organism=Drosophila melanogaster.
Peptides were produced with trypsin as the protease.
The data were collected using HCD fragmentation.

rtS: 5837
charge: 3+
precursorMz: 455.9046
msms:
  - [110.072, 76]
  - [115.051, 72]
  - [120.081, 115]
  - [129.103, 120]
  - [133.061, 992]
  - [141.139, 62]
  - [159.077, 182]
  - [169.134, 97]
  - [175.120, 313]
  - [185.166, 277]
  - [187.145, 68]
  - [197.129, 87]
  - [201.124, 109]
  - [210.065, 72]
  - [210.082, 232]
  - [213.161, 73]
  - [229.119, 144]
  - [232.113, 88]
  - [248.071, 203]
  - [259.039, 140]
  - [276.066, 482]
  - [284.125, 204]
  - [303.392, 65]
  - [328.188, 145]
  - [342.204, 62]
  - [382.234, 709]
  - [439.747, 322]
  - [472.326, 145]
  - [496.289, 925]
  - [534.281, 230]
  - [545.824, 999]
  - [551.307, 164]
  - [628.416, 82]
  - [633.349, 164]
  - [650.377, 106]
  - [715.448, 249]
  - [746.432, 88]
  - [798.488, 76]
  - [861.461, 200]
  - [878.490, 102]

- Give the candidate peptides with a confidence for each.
  DC[Carbamidomethyl]VIDLVGYRR
Probability correct: 99%
Alternatives: nothing close

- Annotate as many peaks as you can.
  175.120 is y1 | 185.166 is internal VI-CO | 201.124 is internal ID-CO | 213.161 is internal VI | 229.119 is internal ID | 248.071 is a2 | 276.066 is b2 | 328.188 is internal VID | 342.204 is internal IDL | 382.234 is y6++ | 439.747 is y7++ | 496.289 is y8++ | 534.281 is y4-NH3 | 545.824 is y9++ | 551.307 is y4 | 633.349 is y5-NH3 | 650.377 is y5 | 746.432 is y6-NH3 | 861.461 is y7-NH3 | 878.490 is y7

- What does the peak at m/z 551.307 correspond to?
  m/z 551.307: y4, the last 4 residues (GYRR), charge 1+.

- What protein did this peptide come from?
  2-oxoglutarate dehydrogenase, mitochondrial (Ogdh1, A8JNU6), residues 494 to 504.